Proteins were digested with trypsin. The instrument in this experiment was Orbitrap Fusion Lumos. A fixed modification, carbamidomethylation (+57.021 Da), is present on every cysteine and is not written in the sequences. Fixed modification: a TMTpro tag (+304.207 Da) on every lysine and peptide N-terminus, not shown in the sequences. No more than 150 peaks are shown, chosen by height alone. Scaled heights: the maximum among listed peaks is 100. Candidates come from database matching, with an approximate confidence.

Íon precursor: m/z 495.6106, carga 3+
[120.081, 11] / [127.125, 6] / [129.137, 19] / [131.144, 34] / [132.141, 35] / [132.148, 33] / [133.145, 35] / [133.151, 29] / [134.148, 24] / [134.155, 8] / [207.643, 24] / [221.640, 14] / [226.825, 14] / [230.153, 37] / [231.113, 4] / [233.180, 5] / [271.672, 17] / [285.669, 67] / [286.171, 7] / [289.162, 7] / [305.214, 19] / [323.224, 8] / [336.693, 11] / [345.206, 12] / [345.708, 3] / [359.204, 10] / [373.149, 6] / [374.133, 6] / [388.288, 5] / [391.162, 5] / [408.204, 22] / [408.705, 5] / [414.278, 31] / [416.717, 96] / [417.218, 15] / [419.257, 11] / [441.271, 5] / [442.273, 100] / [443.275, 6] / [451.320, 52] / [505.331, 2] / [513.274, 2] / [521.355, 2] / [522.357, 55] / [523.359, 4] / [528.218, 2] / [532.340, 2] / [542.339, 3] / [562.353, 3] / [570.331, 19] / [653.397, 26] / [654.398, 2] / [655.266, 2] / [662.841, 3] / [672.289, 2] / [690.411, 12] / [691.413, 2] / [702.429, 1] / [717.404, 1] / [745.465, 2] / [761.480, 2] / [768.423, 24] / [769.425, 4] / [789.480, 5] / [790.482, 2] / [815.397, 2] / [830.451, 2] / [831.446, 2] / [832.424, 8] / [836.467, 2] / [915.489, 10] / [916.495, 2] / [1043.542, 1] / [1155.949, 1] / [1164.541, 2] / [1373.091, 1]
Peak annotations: y1 451.320; y2 522.357; y3 653.397; y4 768.423; y5 915.489; y6 1043.542; b1 442.273; b1^2 221.640; b2 570.331; b2^2 285.669; b3 717.404; b3^2 359.204; b4 832.424; b4^2 416.717; y2-17 505.331; y6-18^2 513.274; b4-17 815.397; b4-17^2 408.204; a1 414.278; a2 542.339; internal QFD 391.162; imm F 120.081; intact tag 305.214; reporter ion 127.125; reporter ion 129.137; reporter ion 131.144; reporter ion 132.141; reporter ion 132.148; reporter ion 133.145; reporter ion 133.151; reporter ion 134.148; reporter ion 134.155; b2^2 13C 286.171; b4-17^2 13C 408.705; b4^2 13C 417.218; b1 13C 443.275; y2 13C 523.359; y3 13C 654.398; y4 13C 769.425; y5 13C 916.495
Leading candidate: HQFDMAK - very strong
PTMs: only the fixed ones
Formula: C54[13C]14H107N13[15N]4O17S
Theoretical neutral mass: 1483.8103 Da
Intensity explained: 79%
Backbone bonds with an ion: 6 of 6
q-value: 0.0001
Measured neutral mass: 1483.810 Da
Order not fixed by the main ion series: none